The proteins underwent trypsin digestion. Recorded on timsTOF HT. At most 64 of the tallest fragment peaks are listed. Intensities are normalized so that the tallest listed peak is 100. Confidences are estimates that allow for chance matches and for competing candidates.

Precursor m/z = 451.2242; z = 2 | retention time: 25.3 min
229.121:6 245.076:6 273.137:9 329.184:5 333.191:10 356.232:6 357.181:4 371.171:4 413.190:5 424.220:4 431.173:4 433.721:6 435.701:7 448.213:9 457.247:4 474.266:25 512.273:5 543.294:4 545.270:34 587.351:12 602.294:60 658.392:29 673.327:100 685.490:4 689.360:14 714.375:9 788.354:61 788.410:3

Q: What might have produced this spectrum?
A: LDAGPDASR
Confidence in the match: 99%

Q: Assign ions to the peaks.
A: 333.19 y3, 448.21 y4, 545.27 y5, 273.14 y5^2+, 602.29 y6, 673.33 y7, 788.35 y8, 229.12 b2, 357.18 b4, 329.18 a4

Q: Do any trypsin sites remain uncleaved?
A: No site was missed.

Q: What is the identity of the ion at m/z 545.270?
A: The peak at m/z 545.270 comes from y5, that is, the last 5 residues (PDASR), charge 1+.

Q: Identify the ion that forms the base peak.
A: m/z 673.327 is identified as y7, representing the last 7 residues (AGPDASR), charge 1+.